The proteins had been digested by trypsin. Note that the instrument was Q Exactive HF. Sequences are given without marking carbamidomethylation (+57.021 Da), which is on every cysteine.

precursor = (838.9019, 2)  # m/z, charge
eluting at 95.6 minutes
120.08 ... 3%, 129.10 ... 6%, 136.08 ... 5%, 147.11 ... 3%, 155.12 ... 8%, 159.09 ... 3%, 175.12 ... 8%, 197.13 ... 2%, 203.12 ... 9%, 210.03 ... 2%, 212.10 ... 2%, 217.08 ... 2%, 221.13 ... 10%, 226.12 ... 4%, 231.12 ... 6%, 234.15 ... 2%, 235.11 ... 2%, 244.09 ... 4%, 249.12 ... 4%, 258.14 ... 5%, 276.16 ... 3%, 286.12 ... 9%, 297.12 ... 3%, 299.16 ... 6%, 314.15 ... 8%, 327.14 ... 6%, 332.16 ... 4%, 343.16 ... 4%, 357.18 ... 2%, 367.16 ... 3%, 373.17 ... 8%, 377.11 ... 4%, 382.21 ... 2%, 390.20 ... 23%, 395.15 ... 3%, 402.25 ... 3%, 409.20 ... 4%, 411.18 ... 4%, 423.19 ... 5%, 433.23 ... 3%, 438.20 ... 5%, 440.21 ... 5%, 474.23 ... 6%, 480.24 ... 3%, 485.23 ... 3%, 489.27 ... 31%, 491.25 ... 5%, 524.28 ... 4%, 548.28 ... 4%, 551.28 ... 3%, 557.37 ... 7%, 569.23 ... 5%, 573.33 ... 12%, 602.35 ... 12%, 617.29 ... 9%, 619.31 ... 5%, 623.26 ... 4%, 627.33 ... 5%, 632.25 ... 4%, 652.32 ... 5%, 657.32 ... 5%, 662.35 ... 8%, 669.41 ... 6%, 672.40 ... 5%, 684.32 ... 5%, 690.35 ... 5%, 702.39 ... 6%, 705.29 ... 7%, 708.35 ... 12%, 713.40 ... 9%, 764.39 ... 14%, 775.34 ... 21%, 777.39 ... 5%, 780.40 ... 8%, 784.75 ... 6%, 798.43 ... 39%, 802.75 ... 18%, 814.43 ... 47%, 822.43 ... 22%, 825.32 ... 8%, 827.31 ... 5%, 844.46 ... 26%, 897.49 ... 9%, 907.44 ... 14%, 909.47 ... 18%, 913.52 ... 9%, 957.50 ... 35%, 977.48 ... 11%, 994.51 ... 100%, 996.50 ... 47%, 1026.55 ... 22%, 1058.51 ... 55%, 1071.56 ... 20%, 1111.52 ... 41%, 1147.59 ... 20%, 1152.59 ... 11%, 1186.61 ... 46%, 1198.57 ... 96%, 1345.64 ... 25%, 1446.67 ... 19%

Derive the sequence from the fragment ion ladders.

The precursor has m/z 838.9019 and charge 2+, which gives a neutral mass of 1675.789 Da.

Start at 19.018 (water plus a proton) and follow the y series from the C-terminus:
y1 147.11: +128.09 = K
y2 276.16: +129.05 = E
y3 390.20: +114.04 = N
y4 489.27: +99.07 = V
y5 602.35: +113.08 = L/I
y7 822.43: +220.08 = a gap consistent with G + Y
y8 909.47: +87.04 = S
y9 996.50: +87.03 = S
y10 1111.52: +115.02 = D
y11 1198.57: +87.05 = S
y12 1345.64: +147.07 = F
y13 1446.67: +101.03 = T
From: last y ion; to: whole peptide (MH+); difference: 230.13 = a gap consistent with M + V

Starting from a proton (1.007), the b series reads from the N-terminus:
b2 231.12: +230.11 = a gap consistent with M + V
b3 332.16: +101.04 = T

What the steps support is [230.11]TFSDSS[220.08]LVNEK; they leave the rest open. Leu and Ile weigh the same, so both are written L.

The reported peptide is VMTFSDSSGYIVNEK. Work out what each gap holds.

- VM: calculated 230.109, observed 230.11
- GY: calculated 220.085, observed 220.08
Peptide mass: 1675.776 Da (calculated).

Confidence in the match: 0.99
Matched peaks: 147.11 y1, 276.16 y2, 390.20 y3, 489.27 y4, 602.35 y5, 822.43 y7, 909.47 y8, 996.50 y9, 1111.52 y10, 1198.57 y11, 1345.64 y12, 1446.67 y13, 231.12 b2, 332.16 b3, 129.10 y1-H2O, 258.14 y2-H2O, 314.15 b3-H2O, 203.12 a2, 343.16 internal-VNE, 395.15 internal-SSGY, 120.08 imm(F), 136.08 imm(Y)